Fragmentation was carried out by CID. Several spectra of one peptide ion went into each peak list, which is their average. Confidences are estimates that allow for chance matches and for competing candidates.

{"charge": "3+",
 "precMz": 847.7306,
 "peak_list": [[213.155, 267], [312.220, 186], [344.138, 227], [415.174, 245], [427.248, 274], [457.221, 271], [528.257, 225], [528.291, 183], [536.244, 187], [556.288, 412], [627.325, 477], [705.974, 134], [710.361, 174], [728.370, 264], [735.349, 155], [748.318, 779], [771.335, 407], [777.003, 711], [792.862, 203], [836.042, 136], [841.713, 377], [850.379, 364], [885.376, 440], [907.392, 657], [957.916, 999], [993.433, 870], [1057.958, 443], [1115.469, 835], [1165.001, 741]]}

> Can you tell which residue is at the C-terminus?
It is arginine (R).

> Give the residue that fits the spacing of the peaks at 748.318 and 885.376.
Taking the difference yields 137.058, in agreement with histidine (H), residue mass 137.059.

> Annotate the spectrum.
213.16 [b2]; 312.22 [b3]; 344.14 [internal VDE]; 415.17 [internal VDEA]; 427.25 [b4]; 528.29 [a5]; 536.24 [y4]; 556.29 [b5]; 627.33 [b6]; 710.36 [b7-H2O]; 728.37 [b7]; 735.35 [y13^2+]; 748.32 [y6]; 777.00 [y21^3+]; 792.86 [y14^2+]; 841.71 [parent-H2O^3+]; 850.38 [y15^2+]; 885.38 [y7]; 907.39 [y16^2+]; 957.92 [y17^2+]; 993.43 [y18^2+]; 1057.96 [y19^2+]; 1115.47 [y20^2+]; 1165.00 [y21^2+]

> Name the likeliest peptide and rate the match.
LVVDEATNDDN[Deamidated]SVVALHPDTMER (prob. 98%)